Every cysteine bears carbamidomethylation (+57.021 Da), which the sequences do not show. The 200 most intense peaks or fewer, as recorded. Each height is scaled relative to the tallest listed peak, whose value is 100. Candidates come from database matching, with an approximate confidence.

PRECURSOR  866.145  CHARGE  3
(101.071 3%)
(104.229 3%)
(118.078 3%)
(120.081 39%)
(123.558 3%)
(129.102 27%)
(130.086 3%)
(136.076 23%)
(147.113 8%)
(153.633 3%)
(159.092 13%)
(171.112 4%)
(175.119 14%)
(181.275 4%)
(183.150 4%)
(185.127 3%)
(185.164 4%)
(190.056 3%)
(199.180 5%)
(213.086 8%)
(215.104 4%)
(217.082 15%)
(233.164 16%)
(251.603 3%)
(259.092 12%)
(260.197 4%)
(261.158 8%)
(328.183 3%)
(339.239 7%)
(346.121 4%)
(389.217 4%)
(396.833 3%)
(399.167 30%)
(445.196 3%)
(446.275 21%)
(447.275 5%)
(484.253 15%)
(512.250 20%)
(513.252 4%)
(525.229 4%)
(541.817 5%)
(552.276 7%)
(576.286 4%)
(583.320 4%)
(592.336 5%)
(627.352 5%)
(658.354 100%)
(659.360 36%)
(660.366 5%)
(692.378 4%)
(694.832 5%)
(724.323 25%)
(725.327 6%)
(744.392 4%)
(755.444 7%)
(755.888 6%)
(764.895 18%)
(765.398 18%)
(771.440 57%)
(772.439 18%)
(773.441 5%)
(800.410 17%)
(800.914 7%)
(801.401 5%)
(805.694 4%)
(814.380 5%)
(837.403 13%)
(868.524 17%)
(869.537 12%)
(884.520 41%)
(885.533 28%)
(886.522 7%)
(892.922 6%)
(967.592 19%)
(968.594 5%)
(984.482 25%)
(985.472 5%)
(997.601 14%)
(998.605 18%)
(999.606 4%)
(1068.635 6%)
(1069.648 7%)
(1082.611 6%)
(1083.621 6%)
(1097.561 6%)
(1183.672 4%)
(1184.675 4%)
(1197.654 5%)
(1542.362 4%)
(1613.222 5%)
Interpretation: KPLPTAFLVDTSEEALLLPDWLK (prob. 0.99)
Mods: none; Formula: C123H194N26O35; Calculated mass: 2595.4200 Da; Share of listed intensity explained: 70%; Measured neutral mass: 2595.413 Da
Identified fragments:
147.113: y1
260.197: y2
446.275: y3
658.354: y5
771.440: y6
884.520: y7
997.601: y8
1068.635: y9
339.239: b3
755.444: b7
868.524: b8
967.592: b9
1082.611: b10
541.817: b10 2+
1183.672: b11
592.336: b11 2+
764.895: b14 2+
800.410: b15 2+
129.102: y1-H2O
130.086: y1-NH3
627.352: b12-NH3 2+
755.888: b14-H2O 2+
185.127: internal AL
213.086: internal PD
215.104: internal VD
217.082: internal DT
233.164: internal FL-CO
259.092: internal EE
261.158: internal FL
328.183: internal LVD
346.121: internal SEE
399.167: internal PDW
512.250: internal LPDW
120.081: imm F
159.092: imm W
447.275: y3 M+1
513.252: internal LPDW M+1
659.360: y5 M+1
660.366: y5 M+2
765.398: b14 2+ M+1
772.439: y6 M+1
773.441: y6 M+2
800.914: b15 2+ M+1
968.594: b9 M+1
998.605: y8 M+1
999.606: y8 M+2
1083.621: b10 M+1
1184.675: b11 M+1

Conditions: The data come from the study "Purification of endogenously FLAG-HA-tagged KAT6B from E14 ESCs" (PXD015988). Source species: Mus musculus. The sample: strain: E14 embryonic stem cells; material: nuclear extract; genotype: endogenous N-terminal FLAG-HA-tagged Kat6b; treatment: FLAG affinity purification, bait KAT6B; extract: anti-FLAG pull-down eluate, in-gel trypsin digest. Enzyme: trypsin. Acquisition: HCD on Orbitrap Fusion Lumos.